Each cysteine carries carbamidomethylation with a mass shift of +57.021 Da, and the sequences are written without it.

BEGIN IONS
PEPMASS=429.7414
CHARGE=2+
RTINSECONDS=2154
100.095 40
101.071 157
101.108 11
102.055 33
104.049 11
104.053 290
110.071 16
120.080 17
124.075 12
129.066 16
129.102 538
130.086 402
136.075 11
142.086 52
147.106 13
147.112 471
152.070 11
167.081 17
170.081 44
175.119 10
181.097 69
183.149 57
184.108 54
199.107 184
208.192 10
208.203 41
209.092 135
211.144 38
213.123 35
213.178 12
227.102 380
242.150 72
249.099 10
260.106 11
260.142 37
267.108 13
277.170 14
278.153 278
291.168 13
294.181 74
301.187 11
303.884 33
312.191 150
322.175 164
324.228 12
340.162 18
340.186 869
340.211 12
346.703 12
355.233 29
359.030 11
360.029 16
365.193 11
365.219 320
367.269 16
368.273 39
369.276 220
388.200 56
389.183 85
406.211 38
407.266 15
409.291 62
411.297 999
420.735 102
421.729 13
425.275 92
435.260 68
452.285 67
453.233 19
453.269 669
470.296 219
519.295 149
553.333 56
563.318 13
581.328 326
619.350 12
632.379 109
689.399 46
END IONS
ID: PIEIVCK [35%]
Assignments: y1 (147.112) | y3 (406.211) | y4 (519.295) | b2 (211.144) | b3 (340.186) | b4 (453.269) | y1-H2O (129.102) | y1-NH3 (130.086) | y3-H2O (388.200) | y3-NH3 (389.183) | b3-H2O (322.175) | b4-H2O (435.260) | a2 (183.149) | a3 (312.191) | a4 (425.275) | precursor-H2O^2 (420.735) | K immonium (101.108) | E immonium (102.055)

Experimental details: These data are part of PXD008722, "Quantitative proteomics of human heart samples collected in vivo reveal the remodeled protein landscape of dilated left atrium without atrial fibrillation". The sample material stems from Homo sapiens. Sample conditions: material: right atrium biopsy; clinical group: mitral valve regurgitation; fraction: 9. Digestion enzyme: trypsin. Instrument used: Q Exactive. Fragmentation used: HCD.